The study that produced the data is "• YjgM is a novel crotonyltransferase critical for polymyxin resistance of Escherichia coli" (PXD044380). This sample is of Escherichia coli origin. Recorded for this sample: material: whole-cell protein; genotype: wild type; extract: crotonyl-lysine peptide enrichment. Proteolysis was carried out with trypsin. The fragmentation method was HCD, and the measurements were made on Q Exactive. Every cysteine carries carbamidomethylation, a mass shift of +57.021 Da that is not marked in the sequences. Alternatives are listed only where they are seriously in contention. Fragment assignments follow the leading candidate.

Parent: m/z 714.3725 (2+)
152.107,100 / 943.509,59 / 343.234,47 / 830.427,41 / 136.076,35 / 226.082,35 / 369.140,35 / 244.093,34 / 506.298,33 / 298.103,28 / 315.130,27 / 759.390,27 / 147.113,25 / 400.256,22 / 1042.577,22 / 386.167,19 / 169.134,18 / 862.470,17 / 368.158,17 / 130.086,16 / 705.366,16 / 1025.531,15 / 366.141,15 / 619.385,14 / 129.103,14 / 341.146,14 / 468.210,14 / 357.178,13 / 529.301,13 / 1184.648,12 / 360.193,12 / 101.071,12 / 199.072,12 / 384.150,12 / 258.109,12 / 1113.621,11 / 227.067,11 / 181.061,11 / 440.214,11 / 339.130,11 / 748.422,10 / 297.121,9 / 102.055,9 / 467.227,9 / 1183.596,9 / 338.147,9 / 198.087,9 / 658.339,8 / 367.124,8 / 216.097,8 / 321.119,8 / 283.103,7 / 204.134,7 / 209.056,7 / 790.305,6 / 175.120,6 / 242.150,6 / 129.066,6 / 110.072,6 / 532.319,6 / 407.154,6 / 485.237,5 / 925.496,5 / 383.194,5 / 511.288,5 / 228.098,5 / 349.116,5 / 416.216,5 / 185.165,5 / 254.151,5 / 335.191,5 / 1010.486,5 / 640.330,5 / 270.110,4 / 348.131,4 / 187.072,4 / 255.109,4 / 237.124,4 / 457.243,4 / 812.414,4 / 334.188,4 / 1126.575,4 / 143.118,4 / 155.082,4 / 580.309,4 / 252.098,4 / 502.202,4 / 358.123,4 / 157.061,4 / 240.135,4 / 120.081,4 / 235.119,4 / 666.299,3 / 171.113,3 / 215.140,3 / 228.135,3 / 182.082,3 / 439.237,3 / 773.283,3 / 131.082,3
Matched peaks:
  147.113 y1
  343.234 y2
  400.256 y3
  529.301 y4
  658.339 y5
  759.390 y6
  830.427 y7
  943.509 y8
  1042.577 y9
  1113.621 y10
  1184.648 y11
  244.093 b2
  315.130 b3
  386.167 b4
  485.237 b5
  129.103 y1-H2O
  130.086 y1-NH3
  511.288 y4-H2O
  640.330 y5-H2O
  812.414 y7-H2O
  925.496 y8-H2O
  226.082 b2-H2O
  227.067 b2-NH3
  297.121 b3-H2O
  298.103 b3-NH3
  368.158 b4-H2O
  369.140 b4-NH3
  467.227 b5-H2O
  468.210 b5-NH3
  580.309 b6-H2O
  1010.486 b10-H2O
  101.071 a1
  216.097 a2
  457.243 a5
  705.366 prec-H2O^2
  143.118 internal-AV-CO
  171.113 internal-AV
  187.072 internal-DA
  242.150 internal-AAV
  254.151 internal-GK(+68.03)
  258.109 internal-DAA
  357.178 internal-DAAV
  383.194 internal-EGK(+68.03)
  102.055 immonium E
Ranked matches:
1) QDAAVLATEEGK(+68.03)K (high, 99%)
PTMs: crotonylation on K12
Formula: C61H102N16O23
Theoretical neutral mass: 1426.7304 Da
Precursor mass error: +0.1 ppm
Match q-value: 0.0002
Protein: Flagellar protein FliL (fliL, P0ABY0)
Protein's organism: Escherichia coli
Residues the ladder does not order: Q1-D2